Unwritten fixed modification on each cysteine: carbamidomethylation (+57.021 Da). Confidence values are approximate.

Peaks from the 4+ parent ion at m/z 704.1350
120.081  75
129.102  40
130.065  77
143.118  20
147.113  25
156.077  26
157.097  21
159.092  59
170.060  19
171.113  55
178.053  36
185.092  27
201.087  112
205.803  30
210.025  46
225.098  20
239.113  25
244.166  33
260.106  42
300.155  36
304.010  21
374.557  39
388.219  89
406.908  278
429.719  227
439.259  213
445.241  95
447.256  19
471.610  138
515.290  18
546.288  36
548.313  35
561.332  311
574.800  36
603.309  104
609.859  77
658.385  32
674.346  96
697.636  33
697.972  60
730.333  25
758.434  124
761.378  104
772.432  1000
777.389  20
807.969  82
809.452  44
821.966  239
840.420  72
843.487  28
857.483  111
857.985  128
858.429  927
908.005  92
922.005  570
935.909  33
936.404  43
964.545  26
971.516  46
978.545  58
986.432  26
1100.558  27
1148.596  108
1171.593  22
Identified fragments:
  147.113 y1+ +K
  388.219 y4+ +PGS
  445.241 y5+ +G
  546.288 y6+ +T
  603.309 y7+ +G
  674.346 y8+ +A
  761.378 y9+ +S
  858.429 y10+ +P
  429.719 y10++
  971.516 y11+ +I
  1100.558 y12+ +E
  1171.593 y13+ +A
  561.332 b10++
  374.557 b10+++
  609.859 b11++ +P
  406.908 b11+++
  658.385 b12++ +P
  439.259 b12+++
  471.610 b13+++ +P
  772.432 b14++ +M
  515.290 b14+++
  821.966 b15++ +V
  548.313 b15+++
  857.483 b16++ +A
  922.005 b17++ +E
  978.545 b18++ +I
  129.102 y1-H2O+
  840.420 y10-H2O+
  143.118 internal-VA-CO
  157.097 internal-PS-CO
  171.113 internal-VA
  185.092 internal-PS
  201.087 internal-AE
  300.155 internal-VAE
  120.081 immonium F
  857.985 b16++ M+1
Leading candidate: RFIPRPPSVAPPPMVAEIPSAGTGPGSK, probability 99%
Chemical formula: C127H205N35O35S
Precursor mass error: +1.8 ppm
Backbone bonds with an ion: 16 of 27
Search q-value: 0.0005
Protein: Y-box-binding protein 2 (YBX2, Q9Y2T7)
Position in protein: 182-209
Observed mass: 2812.511 Da

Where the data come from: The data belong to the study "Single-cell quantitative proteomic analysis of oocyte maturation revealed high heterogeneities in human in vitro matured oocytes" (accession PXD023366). organism=Homo sapiens. Conditions of this sample: material: oocyte (single cell); time: germinal vesicle stage; treatment: none (immature). Enzymatic digestion was performed using trypsin. The spectra come from Q Exactive HF, and fragmentation was by HCD.